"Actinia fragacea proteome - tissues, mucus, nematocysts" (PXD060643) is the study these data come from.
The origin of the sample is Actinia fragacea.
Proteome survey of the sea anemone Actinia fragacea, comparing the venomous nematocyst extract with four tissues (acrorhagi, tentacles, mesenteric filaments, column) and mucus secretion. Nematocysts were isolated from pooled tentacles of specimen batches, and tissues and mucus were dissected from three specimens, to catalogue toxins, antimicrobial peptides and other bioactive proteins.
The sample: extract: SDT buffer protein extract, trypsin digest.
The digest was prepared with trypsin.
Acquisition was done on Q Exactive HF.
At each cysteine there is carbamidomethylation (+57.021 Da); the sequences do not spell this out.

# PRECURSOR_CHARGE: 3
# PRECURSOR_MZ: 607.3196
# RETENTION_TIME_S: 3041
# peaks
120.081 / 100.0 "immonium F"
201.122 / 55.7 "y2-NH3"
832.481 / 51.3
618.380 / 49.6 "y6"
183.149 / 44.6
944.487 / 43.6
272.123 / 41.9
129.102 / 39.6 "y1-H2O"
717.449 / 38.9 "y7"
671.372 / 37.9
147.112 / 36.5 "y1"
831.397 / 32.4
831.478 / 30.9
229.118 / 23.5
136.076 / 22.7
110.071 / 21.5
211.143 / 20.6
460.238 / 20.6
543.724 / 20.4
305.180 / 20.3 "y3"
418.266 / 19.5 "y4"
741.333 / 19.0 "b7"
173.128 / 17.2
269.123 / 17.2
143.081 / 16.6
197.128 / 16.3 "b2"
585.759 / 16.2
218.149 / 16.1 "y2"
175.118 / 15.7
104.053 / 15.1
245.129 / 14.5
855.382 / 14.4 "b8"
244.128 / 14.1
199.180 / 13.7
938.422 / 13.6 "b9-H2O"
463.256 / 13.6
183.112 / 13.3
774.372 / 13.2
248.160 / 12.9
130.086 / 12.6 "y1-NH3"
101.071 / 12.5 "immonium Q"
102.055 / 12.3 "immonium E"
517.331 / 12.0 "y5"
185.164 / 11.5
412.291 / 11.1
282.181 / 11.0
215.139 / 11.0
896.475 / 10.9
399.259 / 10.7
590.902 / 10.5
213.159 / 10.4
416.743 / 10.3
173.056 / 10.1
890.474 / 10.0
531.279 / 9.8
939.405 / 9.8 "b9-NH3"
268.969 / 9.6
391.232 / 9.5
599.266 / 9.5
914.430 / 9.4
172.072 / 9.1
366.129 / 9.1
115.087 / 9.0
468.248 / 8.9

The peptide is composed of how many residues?
The peptide has 17 residues.

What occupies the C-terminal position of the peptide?
The residue is lysine (K).

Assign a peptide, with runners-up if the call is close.
1) VPEQSAENTFVTVISAK, 99%

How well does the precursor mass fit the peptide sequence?
The computed m/z is 607.3194; the error is therefore +0.3 ppm.

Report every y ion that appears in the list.
y1, y2, y3, y4, y5, y6 and y7.

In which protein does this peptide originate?
Protocadherin-like protein (LOC116305383, A0A6P8IZC5, Actinia tenebrosa), residues 582 to 598.